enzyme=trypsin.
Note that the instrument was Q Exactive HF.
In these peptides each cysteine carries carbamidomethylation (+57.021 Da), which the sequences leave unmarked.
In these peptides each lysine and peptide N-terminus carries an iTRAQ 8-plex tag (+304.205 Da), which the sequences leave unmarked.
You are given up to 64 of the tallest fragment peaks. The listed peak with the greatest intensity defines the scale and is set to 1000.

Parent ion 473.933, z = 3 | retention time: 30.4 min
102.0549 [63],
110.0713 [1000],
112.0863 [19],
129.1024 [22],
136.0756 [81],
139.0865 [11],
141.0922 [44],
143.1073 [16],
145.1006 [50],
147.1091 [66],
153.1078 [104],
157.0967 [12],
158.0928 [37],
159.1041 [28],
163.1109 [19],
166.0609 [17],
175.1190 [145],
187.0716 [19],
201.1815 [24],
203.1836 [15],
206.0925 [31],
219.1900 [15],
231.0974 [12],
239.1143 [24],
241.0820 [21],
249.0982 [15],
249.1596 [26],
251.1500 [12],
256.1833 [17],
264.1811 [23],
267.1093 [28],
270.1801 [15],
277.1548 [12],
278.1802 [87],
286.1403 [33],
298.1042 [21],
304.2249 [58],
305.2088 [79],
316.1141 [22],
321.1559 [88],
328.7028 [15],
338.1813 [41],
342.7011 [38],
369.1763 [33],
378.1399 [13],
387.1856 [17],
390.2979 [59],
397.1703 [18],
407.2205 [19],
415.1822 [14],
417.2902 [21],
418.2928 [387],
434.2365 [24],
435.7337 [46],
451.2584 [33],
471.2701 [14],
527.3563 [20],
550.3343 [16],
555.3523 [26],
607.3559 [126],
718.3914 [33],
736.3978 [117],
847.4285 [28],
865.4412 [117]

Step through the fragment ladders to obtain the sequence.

In neutral form, the 3+ precursor at m/z 473.933 has a mass of 1418.777 Da.

y ions read from the C-terminal end; the starting point is water plus a proton (19.018):
y1 175.1190: +156.1012 = R
y2 338.1813: +163.0623 = Y
y3 451.2584: +113.0771 = L/I
y4 550.3343: +99.0759 = V
y5 607.3559: +57.0216 = G
y6 736.3978: +129.0419 = E
y7 865.4412: +129.0434 = E
Subtracting the last y ion from MH+: 554.34 = a gap, perhaps H + L/I, after taking off the terminal +304.21

The b series goes from the N-terminus, and its starting value is a proton (1.007):
b1 418.2928: +417.2855 = L/I with the terminal +304.21
b2 555.3523: +137.0595 = H

Sequence matched: LHEEGVIYR (theoretical mass 1418.782 Da). The masses do not tell L from I, so that choice is not read from the ladders.

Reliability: very strong, 99%
Annotated peaks: 110.0713 [imm. H], 418.2928 [b1], 175.1190 [y1], 607.3559 [y5], 865.4412 [y7], 736.3978 [y6], 321.1559 [y2-NH3], 278.1802 [b2²⁺], 136.0756 [imm. Y], 102.0549 [imm. E], 390.2979 [a1], 435.7337 [b5²⁺], 338.1813 [y2], 342.7011 [b3²⁺], 158.0928 [y1-NH3], 718.3914 [y6-H2O], 286.1403 [int EGV], 451.2584 [y3], 267.1093 [int HE], 847.4285 [y7-H2O], 249.1596 [int IY-CO], 555.3523 [b2], 239.1143 [int HE-CO], 434.2365 [y3-NH3], 129.1024 [int GV-CO], 316.1141 [int EEG], 298.1042 [int EEG-H2O], 527.3563 [a2], 112.0863 [imm. R-NH3], 187.0716 [int EG], 407.2205 [b4²⁺], 550.3343 [y4], 249.0982 [int HE-H2O], 270.1801 [int GVI], 415.1822 [int EEGV], 277.1548 [int IY], 157.0967 [int GV]